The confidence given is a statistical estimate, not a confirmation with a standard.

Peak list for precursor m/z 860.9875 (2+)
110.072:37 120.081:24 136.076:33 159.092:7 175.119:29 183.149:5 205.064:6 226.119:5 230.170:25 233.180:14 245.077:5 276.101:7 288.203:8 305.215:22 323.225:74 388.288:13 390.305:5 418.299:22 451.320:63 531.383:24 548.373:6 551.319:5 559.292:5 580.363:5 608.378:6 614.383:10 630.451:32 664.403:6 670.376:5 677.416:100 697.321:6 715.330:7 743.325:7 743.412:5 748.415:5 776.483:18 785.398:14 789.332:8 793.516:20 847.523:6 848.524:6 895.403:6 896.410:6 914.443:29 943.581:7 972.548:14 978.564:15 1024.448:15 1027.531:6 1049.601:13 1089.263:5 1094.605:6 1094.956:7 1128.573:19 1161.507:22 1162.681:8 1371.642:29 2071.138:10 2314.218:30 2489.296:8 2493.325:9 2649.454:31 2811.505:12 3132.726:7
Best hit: M[Oxidation]GALGLLAMAVPEK[TMTpro] (0.99)
Calculated monoisotopic mass: 1719.9588 Da | Error: +1.0 ppm | Share of listed intensity explained: 28% | Bond coverage: 10 of 13 | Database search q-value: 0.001 | Taxon: Python bivittatus
What each peak is: 205.06 [b2], 276.10 [b3], 305.22 [whole tag], 451.32 [y1], 559.29 [b6], 580.36 [y2], 608.38 [b7-64], 677.42 [y3], 743.41 [b8], 776.48 [y4], 847.52 [y5], 848.52 [y5 iso1], 978.56 [y6], 1049.60 [y7], 1162.68 [y8]

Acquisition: Sample organism: Python bivittatus. Sample conditions: material: heart ventricle tissue; mixed: pooled feeding timepoints (TMT multiplex). The enzyme used for digestion was trypsin. Instrument | Q Exactive HF-X. The peak lists were processed by MaxQuant, which moves fragments of known charge to their 1+ m/z.